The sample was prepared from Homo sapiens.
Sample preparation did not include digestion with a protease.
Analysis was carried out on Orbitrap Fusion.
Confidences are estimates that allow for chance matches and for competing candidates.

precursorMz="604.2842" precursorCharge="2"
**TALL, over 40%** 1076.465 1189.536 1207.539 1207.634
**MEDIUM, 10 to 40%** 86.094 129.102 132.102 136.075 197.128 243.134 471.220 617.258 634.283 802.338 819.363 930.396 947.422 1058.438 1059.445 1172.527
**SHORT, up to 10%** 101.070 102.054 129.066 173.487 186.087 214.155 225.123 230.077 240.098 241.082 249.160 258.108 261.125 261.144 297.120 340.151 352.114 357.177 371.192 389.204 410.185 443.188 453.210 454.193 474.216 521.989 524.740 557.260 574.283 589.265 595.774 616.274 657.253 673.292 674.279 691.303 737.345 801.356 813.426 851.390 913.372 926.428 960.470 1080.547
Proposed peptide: QLDNYGQQEL
Assignment confidence: very strong, 99%
Mods: none | Elemental formula: C51H78N14O20 | Calculated mass: 1206.5517 Da | Error: +1.8 ppm | Matched intensity: 59% | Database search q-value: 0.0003 | Source protein: Glycine--tRNA ligase (GARS1, P41250) | Taxon: Homo sapiens | Precursor neutral mass: 1206.554 Da | Order not shown by the fragments: Q1-D3
Assigned peaks: {"132.102": "y1", "261.144": "y2", "389.204": "y3", "574.283": "y5", "737.345": "y6", "851.390": "y7", "357.177": "b3", "471.220": "b4", "634.283": "b5", "691.303": "b6", "819.363": "b7", "947.422": "b8", "1076.465": "b9", "243.134": "y2-H2O", "371.192": "y3-H2O", "557.260": "y5-NH3", "225.123": "b2-NH3", "340.151": "b3-NH3", "453.210": "b4-H2O", "454.193": "b4-NH3", "616.274": "b5-H2O", "617.258": "b5-NH3", "673.292": "b6-H2O", "674.279": "b6-NH3", "801.356": "b7-H2O", "802.338": "b7-NH3", "930.396": "b8-NH3", "1059.445": "b9-NH3", "101.070": "a1", "214.155": "a2", "595.774": "parent-NH3++", "186.087": "internal-GQ", "230.077": "internal-DN", "240.098": "internal-QE-H2O", "258.108": "internal-QE", "443.188": "internal-GQQE", "86.094": "immonium L/I", "102.054": "immonium E", "136.075": "immonium Y"}